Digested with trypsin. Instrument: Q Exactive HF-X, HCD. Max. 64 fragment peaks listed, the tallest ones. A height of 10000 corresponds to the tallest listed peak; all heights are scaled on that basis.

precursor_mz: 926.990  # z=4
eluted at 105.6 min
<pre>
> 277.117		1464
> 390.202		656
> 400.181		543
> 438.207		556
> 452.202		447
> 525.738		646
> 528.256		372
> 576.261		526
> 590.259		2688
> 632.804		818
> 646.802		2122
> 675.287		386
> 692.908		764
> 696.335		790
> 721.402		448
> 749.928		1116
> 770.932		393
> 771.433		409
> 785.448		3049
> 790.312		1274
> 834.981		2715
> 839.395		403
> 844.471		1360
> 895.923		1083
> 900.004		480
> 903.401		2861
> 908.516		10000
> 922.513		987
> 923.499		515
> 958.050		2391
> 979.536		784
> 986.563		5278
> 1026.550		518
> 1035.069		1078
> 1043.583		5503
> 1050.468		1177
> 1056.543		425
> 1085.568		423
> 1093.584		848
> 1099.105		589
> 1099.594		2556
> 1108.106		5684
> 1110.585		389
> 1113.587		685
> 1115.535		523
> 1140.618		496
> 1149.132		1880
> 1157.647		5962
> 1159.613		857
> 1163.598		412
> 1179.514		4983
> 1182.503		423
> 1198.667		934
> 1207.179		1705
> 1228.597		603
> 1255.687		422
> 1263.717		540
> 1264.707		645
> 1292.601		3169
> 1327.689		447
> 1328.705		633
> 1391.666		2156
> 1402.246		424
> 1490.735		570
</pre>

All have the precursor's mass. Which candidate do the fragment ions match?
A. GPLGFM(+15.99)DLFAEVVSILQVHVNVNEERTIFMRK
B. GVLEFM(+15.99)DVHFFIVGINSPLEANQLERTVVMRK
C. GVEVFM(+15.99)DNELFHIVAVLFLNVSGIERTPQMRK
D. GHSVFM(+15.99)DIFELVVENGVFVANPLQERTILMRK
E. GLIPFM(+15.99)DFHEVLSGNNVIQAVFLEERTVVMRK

GHSVFM(+15.99)DIFELVVENGVFVANPLQERTILMRK (D).

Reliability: very high, 99%
Identified fragments:
692.908  y11^2+
749.928  y12^2+ +N
785.448  y13^2+ +A
834.981  y14^2+ +V
908.516  y15^2+ +F
958.050  y16^2+ +V
986.563  y17^2+ +G
1043.583  y18^2+ +N
1108.106  y19^2+ +E
1157.647  y20^2+ +V
1207.179  y21^2+ +V
1263.717  y22^2+ +L
528.256  b5
675.287  b6 +M(+15.99)
790.312  b7 +D
903.401  b8 +I
452.202  b8^2+
1050.468  b9 +F
525.738  b9^2+
1179.514  b10 +E
590.259  b10^2+
1292.601  b11 +L
646.802  b11^2+
1391.666  b12 +V
696.335  b12^2+
1490.735  b13 +V
895.923  b16^2+ +ENG
900.004  y15-17^2+
1035.069  y18-17^2+
1099.105  y19-18^2+
1099.594  y19-17^2+
1149.132  y20-17^2+
1198.667  y21-17^2+
1228.597  b11-64
277.117  int. FE
390.202  int. IFE
400.181  int. VENG